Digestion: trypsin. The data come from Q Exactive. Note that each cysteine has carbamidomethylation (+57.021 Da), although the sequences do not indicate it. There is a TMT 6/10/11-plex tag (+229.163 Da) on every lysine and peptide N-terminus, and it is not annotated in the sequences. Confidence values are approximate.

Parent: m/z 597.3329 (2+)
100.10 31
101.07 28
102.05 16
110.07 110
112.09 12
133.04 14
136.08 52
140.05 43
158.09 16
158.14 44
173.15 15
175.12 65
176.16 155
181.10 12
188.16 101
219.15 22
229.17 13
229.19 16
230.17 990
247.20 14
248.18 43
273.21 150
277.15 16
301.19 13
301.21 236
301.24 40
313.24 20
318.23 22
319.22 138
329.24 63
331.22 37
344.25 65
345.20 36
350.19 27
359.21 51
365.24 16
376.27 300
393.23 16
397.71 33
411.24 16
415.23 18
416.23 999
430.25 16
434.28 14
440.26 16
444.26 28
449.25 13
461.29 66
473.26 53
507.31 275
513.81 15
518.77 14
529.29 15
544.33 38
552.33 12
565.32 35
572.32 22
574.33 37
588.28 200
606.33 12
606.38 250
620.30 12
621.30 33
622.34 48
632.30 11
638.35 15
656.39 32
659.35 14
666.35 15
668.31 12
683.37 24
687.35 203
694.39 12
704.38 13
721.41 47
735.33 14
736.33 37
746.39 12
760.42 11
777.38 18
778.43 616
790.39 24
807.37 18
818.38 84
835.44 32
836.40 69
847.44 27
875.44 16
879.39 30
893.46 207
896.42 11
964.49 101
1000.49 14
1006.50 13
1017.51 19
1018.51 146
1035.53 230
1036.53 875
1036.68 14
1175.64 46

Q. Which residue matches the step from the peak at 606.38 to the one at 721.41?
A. Between the peaks lies a gap of 115.03, matching aspartate (D), for which the residue mass is 115.03.

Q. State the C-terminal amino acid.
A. Lysine, i.e. K.

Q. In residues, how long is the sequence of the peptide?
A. It has 7 residues.

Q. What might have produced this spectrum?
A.
1. AN(deam)GDVMK [99%]

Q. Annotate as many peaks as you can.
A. 376.27: y1 +K | 507.31: y2 +M | 606.38: y3 +V | 721.41: y4 +D | 778.43: y5 +G | 893.46: y6 +N(deam) | 301.21: b1 +A | 416.23: b2 +N(deam) | 473.26: b3 +G | 588.28: b4 +D | 687.35: b5 +V | 818.38: b6 +M | 704.38: y4-NH3 | 760.42: y5-H2O | 875.44: y6-H2O | 273.21: a1 | 659.35: a5 | 230.17: whole tag

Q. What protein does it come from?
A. Rho guanine nucleotide exchange factor 7 (NEMVEDRAFT_v1g245940, A7SKW6), residues 628 to 634.